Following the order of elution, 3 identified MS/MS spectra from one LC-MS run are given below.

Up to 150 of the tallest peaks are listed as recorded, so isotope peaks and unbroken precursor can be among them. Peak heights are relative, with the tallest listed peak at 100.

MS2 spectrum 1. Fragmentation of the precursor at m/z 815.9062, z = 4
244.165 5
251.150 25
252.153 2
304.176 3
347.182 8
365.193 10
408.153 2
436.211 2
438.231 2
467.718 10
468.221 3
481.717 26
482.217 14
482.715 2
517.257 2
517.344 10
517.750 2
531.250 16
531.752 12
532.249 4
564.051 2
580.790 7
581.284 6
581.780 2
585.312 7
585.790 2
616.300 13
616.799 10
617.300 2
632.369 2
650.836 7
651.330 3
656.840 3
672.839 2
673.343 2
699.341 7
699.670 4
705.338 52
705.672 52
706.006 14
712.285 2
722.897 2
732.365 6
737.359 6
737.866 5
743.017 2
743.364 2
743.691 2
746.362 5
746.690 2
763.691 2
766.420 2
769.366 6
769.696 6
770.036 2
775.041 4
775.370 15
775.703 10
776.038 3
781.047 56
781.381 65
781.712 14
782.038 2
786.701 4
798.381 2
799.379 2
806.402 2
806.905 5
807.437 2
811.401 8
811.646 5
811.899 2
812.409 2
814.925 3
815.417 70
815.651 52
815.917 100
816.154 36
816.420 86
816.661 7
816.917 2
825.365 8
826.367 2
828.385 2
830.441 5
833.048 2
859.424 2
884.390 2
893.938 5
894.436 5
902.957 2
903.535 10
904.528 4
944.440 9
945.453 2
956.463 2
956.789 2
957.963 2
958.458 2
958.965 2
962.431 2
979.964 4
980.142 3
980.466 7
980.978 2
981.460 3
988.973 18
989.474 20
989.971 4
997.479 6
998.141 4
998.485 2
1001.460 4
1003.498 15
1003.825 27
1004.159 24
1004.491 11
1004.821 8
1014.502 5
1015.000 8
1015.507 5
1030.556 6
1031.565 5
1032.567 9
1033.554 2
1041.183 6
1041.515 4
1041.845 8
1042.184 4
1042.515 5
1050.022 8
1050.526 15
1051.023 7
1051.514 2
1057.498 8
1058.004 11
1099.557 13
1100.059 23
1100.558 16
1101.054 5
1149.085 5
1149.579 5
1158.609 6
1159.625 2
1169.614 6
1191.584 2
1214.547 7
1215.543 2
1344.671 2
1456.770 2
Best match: HLAANTGC[+57.0215]HVVALELQEDMHESAIDLTKR isolated at M+2
Confidence in the match: 0.99
Formula: C137H224N42O46S2
Theoretical neutral mass: 3257.5921 Da
Explained intensity: 32%
Protein match: phosphoethanolamine N-methyltransferase (NEMVEDRAFT_v1g245654, A7SJF3)
Organism: Nematostella vectensis
Residues whose order the peaks leave open: A3-C8, L15-D18, S22-I24, L26-R29
Explained peaks:
251.150	b2
252.153	b2 isotope
304.176	b3-H2O
481.717	b9²⁺
482.217	b9²⁺ isotope
482.715	b9²⁺ 2nd isotope
517.344	y4
531.250	b10²⁺
531.752	b10²⁺ isotope
532.249	b10²⁺ 2nd isotope
580.790	b11²⁺
585.312	y10²⁺
616.300	b12²⁺
616.799	b12²⁺ isotope
617.300	b12²⁺ 2nd isotope
632.369	y5
650.836	y11²⁺
672.839	b13²⁺
673.343	b13²⁺ isotope
699.341	y12-H2O²⁺
737.359	b14²⁺
737.866	b14²⁺ isotope
743.017	b20³⁺
825.365	b8
826.367	b8 isotope
828.385	y14-NH3²⁺
903.535	y8
957.963	y16²⁺
958.458	y16²⁺ isotope
958.965	y16²⁺ 2nd isotope
962.431	b9
979.964	b18²⁺
980.466	b18²⁺ isotope
1003.498	y27³⁺
1003.825	y27³⁺ isotope
1004.159	y27³⁺ 2nd isotope
1004.491	y27³⁺ 3rd isotope
1014.502	y17²⁺
1015.000	y17²⁺ isotope
1015.507	y17²⁺ 2nd isotope
1032.567	y9
1041.183	y28³⁺
1041.515	y28³⁺ isotope
1041.845	y28³⁺ 2nd isotope
1042.184	y28³⁺ 3rd isotope
1050.022	y18²⁺
1050.526	y18²⁺ isotope
1051.023	y18²⁺ 2nd isotope
1099.557	y19²⁺
1100.059	y19²⁺ isotope
1100.558	y19²⁺ 2nd isotope
1101.054	y19²⁺ 3rd isotope
1149.085	y20²⁺
1149.579	y20²⁺ isotope
1169.614	y10
1344.671	b13

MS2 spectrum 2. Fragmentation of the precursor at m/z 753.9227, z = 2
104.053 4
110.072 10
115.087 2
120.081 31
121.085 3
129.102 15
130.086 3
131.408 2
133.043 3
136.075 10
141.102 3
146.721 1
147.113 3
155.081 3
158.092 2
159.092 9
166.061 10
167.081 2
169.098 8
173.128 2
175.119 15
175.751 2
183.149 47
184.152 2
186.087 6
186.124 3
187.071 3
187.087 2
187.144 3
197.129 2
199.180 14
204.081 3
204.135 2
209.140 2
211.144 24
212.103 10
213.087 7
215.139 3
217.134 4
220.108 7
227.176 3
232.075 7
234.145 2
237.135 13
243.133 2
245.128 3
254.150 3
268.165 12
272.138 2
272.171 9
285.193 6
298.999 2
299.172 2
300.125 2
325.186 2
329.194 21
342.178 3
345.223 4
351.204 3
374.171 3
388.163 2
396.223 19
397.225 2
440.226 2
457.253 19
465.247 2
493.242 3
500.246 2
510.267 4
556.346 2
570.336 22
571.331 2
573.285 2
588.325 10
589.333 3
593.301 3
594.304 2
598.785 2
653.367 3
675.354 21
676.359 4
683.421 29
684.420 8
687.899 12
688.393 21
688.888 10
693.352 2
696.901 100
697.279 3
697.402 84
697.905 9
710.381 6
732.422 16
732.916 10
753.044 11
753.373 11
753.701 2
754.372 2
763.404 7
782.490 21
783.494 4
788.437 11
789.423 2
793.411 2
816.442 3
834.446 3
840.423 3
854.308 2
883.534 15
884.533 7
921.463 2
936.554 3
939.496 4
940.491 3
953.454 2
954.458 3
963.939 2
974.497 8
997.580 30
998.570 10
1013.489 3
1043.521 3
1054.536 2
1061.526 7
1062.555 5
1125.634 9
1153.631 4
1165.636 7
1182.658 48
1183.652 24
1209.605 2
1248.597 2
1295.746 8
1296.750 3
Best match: [+43.0058]-APLGQNTVLLQGPR
Confidence in the match: 0.85
Formula: C65H111N21O20
Theoretical neutral mass: 1505.8314 Da
Explained intensity: 60%
Protein match: Large ribosomal subunit protein uL15/eL18 domain-containing protein (NEMVEDRAFT_v1g236404, A7RJH9)
Organism: Nematostella vectensis
Residues whose order the peaks leave open: none
Explained peaks:
155.081	internal-GP
158.092	y1-NH3
175.119	y1
183.149	internal-PL-CO
184.152	internal-PL-CO isotope
186.087	internal-GQ
199.180	internal-LL-CO
211.144	internal-PL
212.103	b2
227.176	internal-LL
268.165	internal-PLG
272.171	y2
299.172	internal-LGQ
325.186	b3
329.194	y3
396.223	internal-PLGQ
397.225	internal-PLGQ isotope
440.226	y4-NH3
457.253	y4
493.242	b5-NH3
510.267	b5
570.336	y5
683.421	y6
684.420	y6 isotope
687.899	y13-H2O²⁺
688.393	y13-NH3²⁺
696.901	y13²⁺
697.402	y13²⁺ isotope
697.905	y13²⁺ 2nd isotope
782.490	y7
783.494	y7 isotope
883.534	y8
884.533	y8 isotope
997.580	y9
1125.634	y10
1165.636	y11-NH3
1182.658	y11
1183.652	y11 isotope
1295.746	y12
1296.750	y12 isotope

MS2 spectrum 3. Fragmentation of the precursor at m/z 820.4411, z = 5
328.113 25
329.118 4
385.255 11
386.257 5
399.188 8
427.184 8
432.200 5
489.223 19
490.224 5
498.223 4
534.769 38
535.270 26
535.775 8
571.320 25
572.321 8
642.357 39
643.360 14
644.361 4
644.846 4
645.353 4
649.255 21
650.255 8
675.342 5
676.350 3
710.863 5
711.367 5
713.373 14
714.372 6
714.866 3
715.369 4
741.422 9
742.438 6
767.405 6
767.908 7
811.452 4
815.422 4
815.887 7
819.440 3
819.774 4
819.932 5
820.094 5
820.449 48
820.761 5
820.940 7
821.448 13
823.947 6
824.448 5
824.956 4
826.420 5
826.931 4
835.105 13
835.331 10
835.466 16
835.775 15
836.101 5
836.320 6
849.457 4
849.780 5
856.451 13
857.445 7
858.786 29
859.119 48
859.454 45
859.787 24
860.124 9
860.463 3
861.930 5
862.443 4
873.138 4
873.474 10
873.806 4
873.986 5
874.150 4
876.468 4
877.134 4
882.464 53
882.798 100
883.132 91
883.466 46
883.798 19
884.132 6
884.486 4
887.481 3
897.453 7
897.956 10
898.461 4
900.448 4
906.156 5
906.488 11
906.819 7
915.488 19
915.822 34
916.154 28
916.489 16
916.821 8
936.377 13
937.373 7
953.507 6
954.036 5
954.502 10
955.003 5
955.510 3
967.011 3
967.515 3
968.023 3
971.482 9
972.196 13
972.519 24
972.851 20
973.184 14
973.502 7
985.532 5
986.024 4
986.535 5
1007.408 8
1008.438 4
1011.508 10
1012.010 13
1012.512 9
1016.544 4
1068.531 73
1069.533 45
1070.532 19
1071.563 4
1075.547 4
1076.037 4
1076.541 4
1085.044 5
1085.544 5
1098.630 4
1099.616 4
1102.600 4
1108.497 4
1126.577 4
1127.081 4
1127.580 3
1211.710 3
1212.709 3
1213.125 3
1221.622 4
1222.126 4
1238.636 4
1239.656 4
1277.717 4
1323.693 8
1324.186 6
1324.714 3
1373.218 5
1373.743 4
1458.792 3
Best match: YKGHQVPPAELEALLVSHPHIADAAVIGIPDDVAGELPR isolated at M+3
Confidence in the match: 0.99
Formula: C185H292N50O55
Theoretical neutral mass: 4094.1589 Da
Explained intensity: 60%
Protein match: Luciferin 4-monooxygenase (NEMVEDRAFT_v1g114506, A7SDT0)
Organism: Nematostella vectensis
Residues whose order the peaks leave open: Y1-V6, P7-E12, S17-H18, P19-D23, G35-E36, L37-R39
Explained peaks:
328.113	internal-PDD
329.118	internal-PDD isotope
385.255	y3
386.257	y3 isotope
427.184	internal-PDDV
534.769	y10²⁺
535.270	y10²⁺ isotope
535.775	y10²⁺ 2nd isotope
571.320	y5
572.321	y5 isotope
642.357	y6
643.360	y6 isotope
644.361	y6 2nd isotope
675.342	b12²⁺
710.863	b13²⁺
711.367	b13²⁺ isotope
713.373	b6
714.372	b6 isotope
715.369	b6 2nd isotope
741.422	y7
767.405	b14²⁺
767.908	b14²⁺ isotope
823.947	b15²⁺
824.448	b15²⁺ isotope
824.956	b15²⁺ 2nd isotope
835.105	b23³⁺
856.451	y8
858.786	b24³⁺
859.119	b24³⁺ isotope
859.454	b24³⁺ 2nd isotope
859.787	b24³⁺ 3rd isotope
873.474	b16²⁺
882.464	b25³⁺
882.798	b25³⁺ isotope
883.132	b25³⁺ 2nd isotope
883.466	b25³⁺ 3rd isotope
915.488	b26³⁺
915.822	b26³⁺ isotope
916.154	b26³⁺ 2nd isotope
916.489	b26³⁺ 3rd isotope
971.482	y9
972.196	b28³⁺
985.532	b18²⁺
1068.531	y10
1069.533	y10 isotope
1070.532	y10 2nd isotope
1221.622	y12-NH3
1238.636	y12
1373.743	y27²⁺

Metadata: The sample is from Nematostella vectensis. Digested with trypsin. MS2 spectra: HCD, acquired on Q Exactive.